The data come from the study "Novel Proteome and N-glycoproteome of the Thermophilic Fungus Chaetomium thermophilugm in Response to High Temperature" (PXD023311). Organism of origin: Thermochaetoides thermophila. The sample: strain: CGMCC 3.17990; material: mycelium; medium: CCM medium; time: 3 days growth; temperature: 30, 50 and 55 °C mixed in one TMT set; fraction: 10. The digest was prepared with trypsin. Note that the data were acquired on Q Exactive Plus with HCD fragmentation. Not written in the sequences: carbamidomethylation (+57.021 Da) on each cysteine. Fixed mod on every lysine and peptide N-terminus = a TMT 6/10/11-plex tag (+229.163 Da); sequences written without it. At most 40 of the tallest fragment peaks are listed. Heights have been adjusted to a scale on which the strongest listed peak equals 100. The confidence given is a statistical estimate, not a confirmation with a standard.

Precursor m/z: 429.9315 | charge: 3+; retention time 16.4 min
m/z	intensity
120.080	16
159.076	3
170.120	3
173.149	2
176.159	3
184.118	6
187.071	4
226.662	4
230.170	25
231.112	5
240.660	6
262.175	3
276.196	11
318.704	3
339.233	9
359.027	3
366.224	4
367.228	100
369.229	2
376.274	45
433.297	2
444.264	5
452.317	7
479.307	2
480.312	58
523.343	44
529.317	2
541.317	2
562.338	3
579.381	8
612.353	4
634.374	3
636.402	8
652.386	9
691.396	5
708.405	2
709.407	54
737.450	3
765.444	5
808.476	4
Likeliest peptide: HLVGQ(deam)FK
Certainty: 0.99
Competing matches: none in contention
PTMs: deamidation on Q5 | Molecular formula: C55[13C]8H100N12[15N]2O14 | Calculated monoisotopic mass: 1286.7753 Da | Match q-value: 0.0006 | Protein: Iron-sulfur cluster biogenesis chaperone, mitochondrial (CTHT_0033740, G0S5V3) | Protein's organism: Chaetomium thermophilum | Precursor neutral mass: 1286.773 Da | Residues whose order the peaks leave open: none
Fragment assignments: 376.274 (y1) | 523.343 (y2) | 262.175 (y2(2+)) | 652.386 (y3) | 709.407 (y4) | 808.476 (y5) | 367.228 (b1) | 184.118 (b1(2+)) | 480.312 (b2) | 240.660 (b2(2+)) | 579.381 (b3) | 636.402 (b4) | 318.704 (b4(2+)) | 765.444 (b5) | 634.374 (y3-H2O) | 691.396 (y4-H2O) | 339.233 (a1) | 452.317 (a2) | 737.450 (a5) | 159.076 (int(GQ(deam)-CO)) | 187.071 (int(GQ(deam))) | 120.080 (F immonium) | 230.170 (intact tag)